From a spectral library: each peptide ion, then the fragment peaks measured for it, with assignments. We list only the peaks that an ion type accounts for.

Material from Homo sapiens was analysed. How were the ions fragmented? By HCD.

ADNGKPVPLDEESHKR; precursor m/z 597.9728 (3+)
* [110.071,23] "Imm-H"
* [158.093,4] "y1-NH3"
* [159.076,7] "a2"
* [169.134,35] "int(PV-CO)"
* [175.119,45] "y1"
* [183.149,23] "int(PL-CO)"
* [186.124,10] "int(GK)"
* [187.071,10] "b2"
* [197.128,20] "int(PV)"
* [211.144,7] "int(PL)"
* [220.641,5] "y3^2"
* [230.078,5] "int(DN)"
* [264.155,5] "y4^2"
* [283.139,31] "b6-H2O^2"
* [287.098,6] "int(DNG)"
* [301.117,5] "b3"
* [303.214,17] "y2"
* [326.171,26] "int(PLD)"
* [358.133,6] "b4"
* [384.191,31] "y6-H2O^2"
* [390.207,6] "b8^2"
* [450.709,7] "y7^2"
* [469.204,6] "b5-NH3"
* [486.230,9] "b5"
* [509.297,5] "y4-H2O"
* [527.306,33] "y4"
* [546.780,5] "y9-H2O^2"
* [547.274,7] "y9-NH3^2"
* [555.781,100] "y9^2"
* [592.294,5] "precursor-NH3^3"
* [653.842,10] "y11^2"
* [656.344,27] "y5"
* [682.357,31] "b7"
* [767.378,9] "y6-H2O"
* [785.389,39] "y6"
* [900.418,60] "y7"
* [1013.490,17] "y8"
* [1110.553,59] "y9"
* [1306.672,8] "y11"
P(correct): 0.99

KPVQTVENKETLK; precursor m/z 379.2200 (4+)
* [129.103,100] "y1-H2O"
* [130.087,44] "y1-NH3"
* [147.113,74] "y1"
* [169.134,43] "int(PV-CO)"
* [173.129,45] "int(TV-CO)"
* [183.113,3] "int(TV-H2O)"
* [197.129,21] "int(PV)"
* [201.124,21] "int(TV)"
* [209.130,34] "b2-NH3"
* [226.155,74] "b2"
* [260.197,23] "y2"
* [307.213,40] "b3-H2O"
* [308.195,7] "b3-NH3"
* [325.190,8] "int(PVQ)"
* [325.224,43] "b3"
* [361.245,46] "y3"
* [366.719,15] "y6^2"
* [422.234,66] "y7-H2O^2"
* [431.241,8] "y7^2"
* [436.258,8] "b4-NH3"
* [453.285,20] "b4"
* [472.279,23] "y4-H2O"
* [480.770,18] "y8^2"
* [490.288,32] "y4"
* [536.323,9] "b5-H2O"
* [554.331,22] "b5"
* [618.373,7] "y5"
* [732.430,16] "y6"
* [861.466,18] "y7"
P(correct): 0.99

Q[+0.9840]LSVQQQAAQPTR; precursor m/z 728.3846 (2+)
* [101.071,19] "Imm-Q"
* [102.055,15] "a1"
* [159.113,19] "int(SV-CO)"
* [173.128,6] "int(LS-CO)"
* [175.119,19] "y1"
* [187.108,14] "int(SV)"
* [199.109,7] "int(PT)"
* [201.123,20] "int(LS)"
* [215.139,36] "a2"
* [225.123,4] "b2-H2O"
* [226.119,4] "int(QP)"
* [228.134,6] "int(VQ)"
* [243.134,20] "b2"
* [257.125,15] "int(QQ)"
* [312.154,34] "b3-H2O"
* [315.166,5] "int(SVQ)"
* [330.165,19] "b3"
* [356.193,5] "y3-NH3"
* [373.219,100] "y3"
* [411.223,16] "b4-H2O"
* [443.224,5] "int(SVQQ)"
* [501.277,25] "y4"
* [505.260,15] "y9-H2O^2"
* [572.316,26] "y5"
* [643.351,41] "y6"
* [771.407,37] "y7"
* [899.470,48] "y8"
* [1010.489,20] "y9-NH3"
* [1027.527,65] "y9"
* [1213.614,4] "y11"
* [1214.615,4] "y11 isotope"
P(correct): 0.99

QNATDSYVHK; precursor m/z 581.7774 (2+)
* [110.072,92] "Imm-H"
* [129.102,39] "y1-H2O"
* [130.086,32] "y1-NH3"
* [136.076,24] "Imm-Y"
* [145.098,8] "int(AT-CO)"
* [147.113,43] "y1"
* [173.092,8] "int(AT)"
* [217.083,5] "int(TD)"
* [225.098,45] "b2-H2O"
* [226.082,49] "b2-NH3"
* [237.135,32] "int(VH)"
* [243.109,23] "b2"
* [266.161,100] "y2-H2O"
* [284.172,95] "y2"
* [296.134,9] "b3-H2O"
* [297.119,41] "b3-NH3"
* [314.145,9] "b3"
* [383.239,13] "y3"
* [398.166,27] "b4-NH3"
* [499.719,9] "b9-H2O^2"
* [512.211,42] "b5-H2O"
* [546.304,14] "y4"
* [572.775,57] "precursor-H2O^2"
* [600.231,11] "b6-NH3"
* [615.325,8] "y5-H2O"
* [633.336,84] "y5"
* [731.335,8] "y6-NH3"
* [748.363,86] "y6"
* [762.299,40] "b7-H2O"
* [831.404,11] "y7-H2O"
* [849.417,60] "y7"
* [861.378,55] "b8-H2O"
* [902.440,9] "y8-H2O"
* [920.447,27] "y8"
P(correct): 0.99